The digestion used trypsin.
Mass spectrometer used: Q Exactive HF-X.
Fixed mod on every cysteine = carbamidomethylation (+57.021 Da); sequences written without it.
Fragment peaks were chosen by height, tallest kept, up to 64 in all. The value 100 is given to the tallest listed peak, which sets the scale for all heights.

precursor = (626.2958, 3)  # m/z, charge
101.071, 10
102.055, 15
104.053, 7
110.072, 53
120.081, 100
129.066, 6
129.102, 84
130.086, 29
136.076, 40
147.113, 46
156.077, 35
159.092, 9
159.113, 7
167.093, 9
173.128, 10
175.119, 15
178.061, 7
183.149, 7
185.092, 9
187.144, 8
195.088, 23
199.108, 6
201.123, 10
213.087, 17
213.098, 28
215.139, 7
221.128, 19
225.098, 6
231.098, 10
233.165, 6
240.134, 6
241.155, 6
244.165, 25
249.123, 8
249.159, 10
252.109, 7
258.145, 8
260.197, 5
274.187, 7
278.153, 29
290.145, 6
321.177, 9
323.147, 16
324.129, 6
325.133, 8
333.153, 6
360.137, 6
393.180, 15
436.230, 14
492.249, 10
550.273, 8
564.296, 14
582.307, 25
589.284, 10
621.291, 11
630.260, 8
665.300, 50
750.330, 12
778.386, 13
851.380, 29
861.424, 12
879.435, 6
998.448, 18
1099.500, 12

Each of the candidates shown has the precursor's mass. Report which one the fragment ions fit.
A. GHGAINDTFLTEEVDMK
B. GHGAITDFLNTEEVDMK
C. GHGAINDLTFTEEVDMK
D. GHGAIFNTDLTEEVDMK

Candidate C, GHGAINDLTFTEEVDMK. Matched b and y ions per candidate: 14 for A, 11 for B, 18 for C and 11 for D.

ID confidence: confident, 99%
Fragment assignments:
- 101.07: internal GA-CO
- 102.06: immonium E
- 104.05: immonium M
- 110.07: immonium H
- 120.08: immonium F
- 129.07: internal GA
- 129.10: y1-H2O
- 130.09: y1-NH3
- 147.11: y1
- 167.09: a2
- 187.14: internal LT-CO
- 195.09: b2
- 213.09: internal TE-H2O
- 215.14: internal LT
- 221.13: internal TF-CO
- 231.10: internal TE
- 249.12: internal TF
- 252.11: b3
- 278.15: y2
- 323.15: b4
- 333.15: b7^2+
- 360.14: internal TEE
- 393.18: y3
- 436.23: b5
- 492.25: y4
- 550.27: b6
- 621.29: y5
- 665.30: b7
- 750.33: y6
- 778.39: b8
- 851.38: y7
- 861.42: b9-H2O
- 879.44: b9
- 998.45: y8
- 1099.50: y9